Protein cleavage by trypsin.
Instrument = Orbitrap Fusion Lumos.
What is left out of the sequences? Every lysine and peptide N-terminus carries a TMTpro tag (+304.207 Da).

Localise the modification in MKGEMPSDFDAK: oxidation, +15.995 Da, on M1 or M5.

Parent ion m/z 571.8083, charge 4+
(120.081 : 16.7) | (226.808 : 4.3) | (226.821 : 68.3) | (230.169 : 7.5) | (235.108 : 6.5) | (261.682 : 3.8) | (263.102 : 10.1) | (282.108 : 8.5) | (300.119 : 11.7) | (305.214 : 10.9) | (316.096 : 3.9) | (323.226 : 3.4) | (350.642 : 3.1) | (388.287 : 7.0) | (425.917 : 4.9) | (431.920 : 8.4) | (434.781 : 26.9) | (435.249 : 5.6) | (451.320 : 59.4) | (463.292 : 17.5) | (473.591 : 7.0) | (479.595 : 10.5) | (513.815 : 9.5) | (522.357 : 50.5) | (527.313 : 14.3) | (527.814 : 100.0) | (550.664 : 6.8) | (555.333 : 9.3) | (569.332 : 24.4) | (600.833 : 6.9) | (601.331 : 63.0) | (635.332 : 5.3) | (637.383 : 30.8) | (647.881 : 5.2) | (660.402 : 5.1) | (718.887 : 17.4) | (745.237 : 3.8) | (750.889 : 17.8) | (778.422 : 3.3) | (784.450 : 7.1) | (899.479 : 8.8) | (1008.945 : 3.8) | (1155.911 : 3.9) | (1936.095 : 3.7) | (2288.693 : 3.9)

Checked against b2(2+) at 434.781, b3(2+) at 463.292 and b4(2+) at 527.814: M5 fits, no fit for M1. The site is M5, and the peptide is written MKGEM(+15.99)PSDFDAK.

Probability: 0.99
Identified fragments: 120.08 F immonium | 235.11 int(DF-28) | 261.68 y2(2+) | 263.10 int(DF) | 282.11 int(PSD-18) | 300.12 int(PSD) | 305.21 intact tag | 434.78 b2(2+) | 451.32 y1 | 463.29 b3(2+) | 522.36 y2 | 527.81 b4(2+) | 601.33 b5(2+) | 637.38 y3 | 750.89 b8(2+) | 784.45 y4 | 899.48 y5